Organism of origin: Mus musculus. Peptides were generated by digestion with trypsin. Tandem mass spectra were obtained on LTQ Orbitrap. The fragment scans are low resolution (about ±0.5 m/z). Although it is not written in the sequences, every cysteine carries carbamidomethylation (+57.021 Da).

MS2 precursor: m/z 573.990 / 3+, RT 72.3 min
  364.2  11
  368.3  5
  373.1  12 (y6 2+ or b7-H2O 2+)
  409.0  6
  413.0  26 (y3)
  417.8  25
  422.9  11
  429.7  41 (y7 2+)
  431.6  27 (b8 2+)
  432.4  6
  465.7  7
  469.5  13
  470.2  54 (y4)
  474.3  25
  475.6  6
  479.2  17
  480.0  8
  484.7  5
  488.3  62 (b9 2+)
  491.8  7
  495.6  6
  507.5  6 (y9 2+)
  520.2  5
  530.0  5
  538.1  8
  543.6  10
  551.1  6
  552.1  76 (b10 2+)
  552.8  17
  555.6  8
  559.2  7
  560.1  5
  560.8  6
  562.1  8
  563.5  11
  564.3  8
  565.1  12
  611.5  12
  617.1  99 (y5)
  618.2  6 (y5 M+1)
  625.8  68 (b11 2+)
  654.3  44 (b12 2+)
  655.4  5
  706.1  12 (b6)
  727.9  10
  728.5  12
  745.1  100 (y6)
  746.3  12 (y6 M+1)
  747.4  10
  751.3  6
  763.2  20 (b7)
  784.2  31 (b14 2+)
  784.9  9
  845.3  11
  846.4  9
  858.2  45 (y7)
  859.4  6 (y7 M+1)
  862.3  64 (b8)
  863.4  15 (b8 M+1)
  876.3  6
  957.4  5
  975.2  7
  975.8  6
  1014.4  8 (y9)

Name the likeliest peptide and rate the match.
LLHDQVGVIQFGPYK(+6) (confidence 99%)

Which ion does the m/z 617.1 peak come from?
For m/z 617.1, the assignment is y5: the last 5 residues (FGPYK), charge 1+.

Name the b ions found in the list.
b6, b7, b8, b9, b10, b11, b12 and b14.

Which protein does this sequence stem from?
Coatomer subunit alpha (Copa, Q8CIE6), residues 942 to 956.

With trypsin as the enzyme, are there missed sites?
No missed sites.